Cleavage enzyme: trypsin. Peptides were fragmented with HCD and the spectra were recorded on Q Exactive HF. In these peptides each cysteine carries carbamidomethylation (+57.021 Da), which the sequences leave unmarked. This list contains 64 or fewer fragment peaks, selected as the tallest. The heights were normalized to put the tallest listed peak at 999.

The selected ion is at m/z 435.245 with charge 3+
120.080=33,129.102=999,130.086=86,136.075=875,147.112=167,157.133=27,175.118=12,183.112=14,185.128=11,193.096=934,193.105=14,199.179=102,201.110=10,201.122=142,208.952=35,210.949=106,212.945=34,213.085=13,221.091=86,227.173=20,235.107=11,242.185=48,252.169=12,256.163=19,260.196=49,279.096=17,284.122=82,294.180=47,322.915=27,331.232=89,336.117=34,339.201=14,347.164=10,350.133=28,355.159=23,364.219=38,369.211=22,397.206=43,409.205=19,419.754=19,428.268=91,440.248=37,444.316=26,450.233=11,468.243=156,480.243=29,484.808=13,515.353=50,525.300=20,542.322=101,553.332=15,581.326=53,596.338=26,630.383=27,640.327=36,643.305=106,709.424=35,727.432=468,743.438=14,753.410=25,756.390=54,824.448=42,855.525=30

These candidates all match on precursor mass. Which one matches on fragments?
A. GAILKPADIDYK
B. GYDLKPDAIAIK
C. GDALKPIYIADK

B, that is, GYDLKPDAIAIK. In terms of matched b and y ions, the counts are 1 for A, 14 for B and 1 for C.

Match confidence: confident, 99%
Ions assigned: 147.11 y1, 260.20 y2, 331.23 y3, 444.32 y4, 515.35 y5, 630.38 y6, 727.43 y7, 364.22 y7 2+, 855.53 y8, 428.27 y8 2+, 484.81 y9 2+, 542.32 y10 2+, 221.09 b2, 336.12 b3, 129.10 y1-H2O, 130.09 y1-NH3, 242.19 y2-H2O, 709.42 y7-H2O, 419.75 y8-NH3 2+, 193.10 a2, 157.13 int(AI-CO), 185.13 int(AI), 213.09 int(PD), 256.16 int(AIA), 279.10 int(YD), 284.12 int(PDA), 397.21 int(PDAI), 468.24 int(PDAIA), 581.33 int(PDAIAI), 136.08 Y immonium
Probable co-eluting peptide: ILYADFK (2+), giving 227.17 b2, 294.18 y2, 409.21 y3, 480.24 y4, 643.31 y5, 756.39 y6